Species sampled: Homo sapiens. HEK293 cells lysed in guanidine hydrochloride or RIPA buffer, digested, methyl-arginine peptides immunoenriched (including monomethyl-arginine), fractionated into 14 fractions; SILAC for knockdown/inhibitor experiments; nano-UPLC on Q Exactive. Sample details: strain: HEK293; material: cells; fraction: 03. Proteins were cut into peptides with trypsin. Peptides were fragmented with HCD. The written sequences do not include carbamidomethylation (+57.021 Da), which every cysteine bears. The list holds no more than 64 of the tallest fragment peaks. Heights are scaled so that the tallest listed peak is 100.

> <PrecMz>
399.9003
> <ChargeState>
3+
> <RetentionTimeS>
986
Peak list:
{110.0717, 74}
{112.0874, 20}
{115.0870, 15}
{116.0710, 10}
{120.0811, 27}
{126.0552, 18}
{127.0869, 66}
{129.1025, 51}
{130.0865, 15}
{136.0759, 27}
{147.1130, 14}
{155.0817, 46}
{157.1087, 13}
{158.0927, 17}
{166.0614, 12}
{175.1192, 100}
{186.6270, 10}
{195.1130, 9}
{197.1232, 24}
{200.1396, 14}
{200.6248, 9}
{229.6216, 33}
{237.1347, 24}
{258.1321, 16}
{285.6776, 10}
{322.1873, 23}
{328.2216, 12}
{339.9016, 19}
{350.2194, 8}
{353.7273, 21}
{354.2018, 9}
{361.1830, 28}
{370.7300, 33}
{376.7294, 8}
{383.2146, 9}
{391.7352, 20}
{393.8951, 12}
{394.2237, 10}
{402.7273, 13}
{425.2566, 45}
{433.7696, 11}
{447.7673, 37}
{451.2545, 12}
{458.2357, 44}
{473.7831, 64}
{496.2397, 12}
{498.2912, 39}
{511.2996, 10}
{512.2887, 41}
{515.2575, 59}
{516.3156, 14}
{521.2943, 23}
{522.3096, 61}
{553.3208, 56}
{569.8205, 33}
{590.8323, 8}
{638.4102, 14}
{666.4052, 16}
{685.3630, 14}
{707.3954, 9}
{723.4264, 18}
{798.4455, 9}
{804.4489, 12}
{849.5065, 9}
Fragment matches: y1 +R = 175.1192 | y3 +GE = 361.1830 | y4 +P = 458.2357 | y4^2 = 229.6216 | y5 +G = 515.2575 | y5^2 = 258.1321 | y7 +GL = 685.3630 | y8 +L = 798.4455 | y10^2 +RS = 521.2943 | b2^2 +RR = 157.1087 | b3^2 +S = 200.6248 | b5^2 +LG = 285.6776 | b7^2 +LG = 370.7300 | b9^2 +PG = 447.7673 | b10^2 +E = 512.2887 | y1-17 = 158.0927 | b3-17 = 383.2146 | b5-17 = 553.3208 | b6-17 = 666.4052 | b7-17 = 723.4264 | prec-18^3 = 393.8951 | prec-17^3 = 394.2237 | imm R-17 = 112.0874
Top hit: RRSLGLGPGER (99%)
Modified residues: none | Elemental formula: C49H88N20O15 | Precursor mass error: +4.4 ppm | Explained intensity: 40% | Source protein: S1 RNA-binding domain-containing protein 1 (SRBD1, Q8N5C6) | Observed mass: 1196.679 Da